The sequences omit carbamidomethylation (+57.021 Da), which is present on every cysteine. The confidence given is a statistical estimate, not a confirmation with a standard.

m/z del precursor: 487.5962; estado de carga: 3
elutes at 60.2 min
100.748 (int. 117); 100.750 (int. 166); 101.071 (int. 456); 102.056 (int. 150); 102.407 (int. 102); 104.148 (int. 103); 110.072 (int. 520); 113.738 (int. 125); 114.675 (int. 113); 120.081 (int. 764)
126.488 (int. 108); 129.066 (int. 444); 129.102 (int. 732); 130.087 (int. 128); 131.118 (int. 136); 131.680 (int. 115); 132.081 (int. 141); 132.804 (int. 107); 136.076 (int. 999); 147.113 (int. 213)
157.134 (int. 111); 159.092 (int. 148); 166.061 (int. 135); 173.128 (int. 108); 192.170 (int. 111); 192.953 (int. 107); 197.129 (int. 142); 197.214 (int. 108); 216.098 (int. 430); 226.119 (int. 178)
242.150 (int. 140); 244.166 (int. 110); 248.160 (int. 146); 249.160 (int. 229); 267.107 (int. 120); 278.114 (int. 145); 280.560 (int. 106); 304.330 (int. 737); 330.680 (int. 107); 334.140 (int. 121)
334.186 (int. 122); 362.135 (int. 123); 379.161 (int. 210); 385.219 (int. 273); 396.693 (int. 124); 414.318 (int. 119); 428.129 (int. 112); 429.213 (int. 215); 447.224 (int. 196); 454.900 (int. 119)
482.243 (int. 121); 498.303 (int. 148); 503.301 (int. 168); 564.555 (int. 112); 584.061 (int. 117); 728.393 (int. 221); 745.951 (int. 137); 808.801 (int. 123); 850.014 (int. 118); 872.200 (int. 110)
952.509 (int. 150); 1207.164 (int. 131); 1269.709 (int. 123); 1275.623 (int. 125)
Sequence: TNYIQLTELHTK 0.99
Modifications: none; Elemental formula: C65H105N17O21; Monoisotopic mass: 1459.7671 Da; Intensity explained: 38%; Order not shown by the fragments: T1-N2, I4-L6, T7-E8
Peak labels: 147.11 y(1)+ +K | 248.16 y(2)+ +T | 385.22 y(3)+ +H | 498.30 y(4)+ +L | 728.39 y(6)+ +TE | 216.10 b(2)+ +TN | 379.16 b(3)+ +Y | 129.10 y(1)-H2O+ | 130.09 y(1)-NH3+ | 952.51 y(8)-NH3+ | 362.14 b(3)-NH3+ | 101.07 immonium Q | 102.06 immonium E | 110.07 immonium H | 136.08 immonium Y

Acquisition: Enzyme used for proteolysis: trypsin. The peptides were measured on Q Exactive.